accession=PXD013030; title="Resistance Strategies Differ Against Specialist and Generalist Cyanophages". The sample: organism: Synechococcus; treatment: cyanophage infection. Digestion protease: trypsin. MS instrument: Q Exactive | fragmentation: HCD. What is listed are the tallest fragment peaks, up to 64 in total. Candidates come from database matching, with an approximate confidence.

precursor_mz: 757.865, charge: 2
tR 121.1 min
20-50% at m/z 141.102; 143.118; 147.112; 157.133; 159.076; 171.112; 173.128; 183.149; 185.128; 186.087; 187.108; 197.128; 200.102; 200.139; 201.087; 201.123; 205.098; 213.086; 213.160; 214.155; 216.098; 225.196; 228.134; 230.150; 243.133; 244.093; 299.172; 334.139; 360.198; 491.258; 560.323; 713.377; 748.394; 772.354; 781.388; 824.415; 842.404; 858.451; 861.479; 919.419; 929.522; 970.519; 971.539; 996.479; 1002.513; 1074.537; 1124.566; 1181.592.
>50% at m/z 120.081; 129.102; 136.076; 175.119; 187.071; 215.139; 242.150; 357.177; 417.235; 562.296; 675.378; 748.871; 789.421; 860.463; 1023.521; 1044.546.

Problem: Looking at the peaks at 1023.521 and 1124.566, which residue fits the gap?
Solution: For a gap of 101.045, the match is threonine (T), with residue mass 101.048.

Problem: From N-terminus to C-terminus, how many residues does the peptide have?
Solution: 14 amino acid residues.

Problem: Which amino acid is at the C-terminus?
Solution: Arginine (R)

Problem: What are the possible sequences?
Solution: FGEGTYANLSQTAR
Estimated probability: 99%

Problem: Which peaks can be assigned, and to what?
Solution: 120.081 -> Imm-F, 136.076 -> Imm-Y, 175.119 -> y1, 205.098 -> b2, 244.093 -> internal-GEG, 299.172 -> internal-ANL, 334.139 -> b3, 562.296 -> y5, 675.378 -> y6, 789.421 -> y7, 860.463 -> y8, 1023.521 -> y9, 1124.566 -> y10, 1181.592 -> y11